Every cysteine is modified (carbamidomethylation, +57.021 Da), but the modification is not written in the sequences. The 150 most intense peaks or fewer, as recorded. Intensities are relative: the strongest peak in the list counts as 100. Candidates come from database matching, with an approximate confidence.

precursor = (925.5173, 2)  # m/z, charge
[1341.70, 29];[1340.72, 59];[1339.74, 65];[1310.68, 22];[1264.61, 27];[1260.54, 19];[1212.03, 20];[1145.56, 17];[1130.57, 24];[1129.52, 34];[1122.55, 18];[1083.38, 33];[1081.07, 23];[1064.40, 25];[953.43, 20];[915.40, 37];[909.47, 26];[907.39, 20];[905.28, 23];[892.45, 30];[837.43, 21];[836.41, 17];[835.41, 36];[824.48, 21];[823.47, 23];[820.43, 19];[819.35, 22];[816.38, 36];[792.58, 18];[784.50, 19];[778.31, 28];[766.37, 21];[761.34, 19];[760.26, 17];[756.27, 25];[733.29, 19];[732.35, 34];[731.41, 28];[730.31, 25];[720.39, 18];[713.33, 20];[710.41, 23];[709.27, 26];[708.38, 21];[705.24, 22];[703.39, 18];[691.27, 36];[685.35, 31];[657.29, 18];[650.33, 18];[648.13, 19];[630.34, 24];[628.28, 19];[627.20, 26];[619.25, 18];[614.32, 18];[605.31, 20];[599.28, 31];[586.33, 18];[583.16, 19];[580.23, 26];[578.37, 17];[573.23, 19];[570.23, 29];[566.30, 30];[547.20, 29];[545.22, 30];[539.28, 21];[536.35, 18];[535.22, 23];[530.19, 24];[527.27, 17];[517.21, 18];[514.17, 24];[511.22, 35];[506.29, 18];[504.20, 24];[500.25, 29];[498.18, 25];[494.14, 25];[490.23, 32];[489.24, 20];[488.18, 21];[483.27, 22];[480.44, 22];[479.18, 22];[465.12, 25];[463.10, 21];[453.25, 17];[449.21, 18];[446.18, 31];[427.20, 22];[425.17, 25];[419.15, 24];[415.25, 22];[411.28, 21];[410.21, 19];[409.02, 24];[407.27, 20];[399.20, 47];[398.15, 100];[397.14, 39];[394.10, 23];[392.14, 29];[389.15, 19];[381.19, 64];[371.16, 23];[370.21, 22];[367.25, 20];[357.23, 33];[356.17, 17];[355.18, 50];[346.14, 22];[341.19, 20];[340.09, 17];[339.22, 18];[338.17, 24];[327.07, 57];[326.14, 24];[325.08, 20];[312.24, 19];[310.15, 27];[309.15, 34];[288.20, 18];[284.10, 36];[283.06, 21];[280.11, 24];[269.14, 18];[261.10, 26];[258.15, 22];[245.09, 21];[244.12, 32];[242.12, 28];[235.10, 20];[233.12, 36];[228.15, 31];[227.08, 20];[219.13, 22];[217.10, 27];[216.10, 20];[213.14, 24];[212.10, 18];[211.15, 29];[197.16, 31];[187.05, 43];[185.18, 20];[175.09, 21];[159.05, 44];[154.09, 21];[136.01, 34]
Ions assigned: [(517.21, "y4"), (630.34, "y5 +I"), (816.38, "y7 +GE"), (915.40, "y8 +V"), (1129.52, "y10 +TL"), (1339.74, "y12 +PI"), (212.10, "b2 +NP"), (327.07, "b3 +D"), (398.15, "b4 +A"), (511.22, "b5 +L"), (242.12, "y2-H2O"), (371.16, "y3-NH3"), (500.25, "y4-NH3"), (309.15, "b3-H2O"), (494.14, "b5-NH3"), (703.39, "b7-H2O"), (580.23, "a6"), (370.21, "y3-H2O or a4"), (1130.57, "y10 M+1"), (1340.72, "y12 M+1")]
First choice: NPDALPITLVGEIEQLK, probable
Mods: none; Precursor mass error: +0.2 ppm; Share of listed intensity explained: 18%; Backbone bonds with an ion: 9 of 16; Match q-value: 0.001; From protein: Glutamate 5-kinase (proB, Q114A6); Location: 180-196; Order not fixed by the main ion series: N1-P2, P6-I7, T8-L9, G11-E12, E14-K17

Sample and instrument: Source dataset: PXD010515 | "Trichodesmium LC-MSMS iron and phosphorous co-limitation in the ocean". Sample from Trichodesmium erythraeum IMS101. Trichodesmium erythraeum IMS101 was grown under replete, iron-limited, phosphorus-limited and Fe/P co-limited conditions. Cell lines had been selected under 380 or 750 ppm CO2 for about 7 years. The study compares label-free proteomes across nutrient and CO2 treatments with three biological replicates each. Digestion: trypsin. Acquisition instrument: Orbitrap Fusion. Expect fragment mass errors of up to 0.5 m/z.